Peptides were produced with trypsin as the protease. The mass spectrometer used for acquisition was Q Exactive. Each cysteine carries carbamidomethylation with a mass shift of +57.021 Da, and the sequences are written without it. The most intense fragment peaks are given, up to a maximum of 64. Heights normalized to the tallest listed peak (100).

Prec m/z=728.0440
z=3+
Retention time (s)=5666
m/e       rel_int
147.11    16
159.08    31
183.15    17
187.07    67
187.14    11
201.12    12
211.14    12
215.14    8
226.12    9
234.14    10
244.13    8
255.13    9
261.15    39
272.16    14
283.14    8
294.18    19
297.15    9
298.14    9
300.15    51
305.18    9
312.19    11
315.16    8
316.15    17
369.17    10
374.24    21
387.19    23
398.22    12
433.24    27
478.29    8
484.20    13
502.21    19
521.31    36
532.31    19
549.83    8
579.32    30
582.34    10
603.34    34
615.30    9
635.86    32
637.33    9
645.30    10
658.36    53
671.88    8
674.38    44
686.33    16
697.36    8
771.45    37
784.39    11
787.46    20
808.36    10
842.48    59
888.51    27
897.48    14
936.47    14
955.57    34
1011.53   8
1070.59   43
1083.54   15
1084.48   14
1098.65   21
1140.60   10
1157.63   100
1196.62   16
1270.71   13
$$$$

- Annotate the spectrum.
  * 147.11 = y1 +K
* 234.14 = y2 +S
* 305.18 = y3 +A
* 433.24 = y5 +GA
* 532.31 = y6 +V
* 603.34 = y7 +A
* 674.38 = y8 +A
* 787.46 = y9 +L
* 888.51 = y10 +T
* 1098.65 = y12 +PL
* 549.83 = y12^2
* 315.16 = b3 +VSQ
* 645.30 = b6 +MAQ
* 808.36 = b7 +Y
* 297.15 = b3-18
* 298.14 = b3-17
* 294.18 = PLT-18 internal
* 312.19 = PLT internal

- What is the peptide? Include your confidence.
  * VSQMAQYFEPLTLAAVGAASK - 99%
Probable co-eluting peptide: DALSDLALHFLNK (2+, m/z 728.89): b2 187.07, y2 261.15, b3 300.15, y3 374.24, b4 387.19, b5 502.21, y4 521.31, b6 615.30, y5 658.36, b7 686.33, y6 771.45, y7 842.48, b9 936.47, y8 955.57, y9 1070.59, b10 1083.54, y10 1157.63, b11 1196.62, y11 1270.71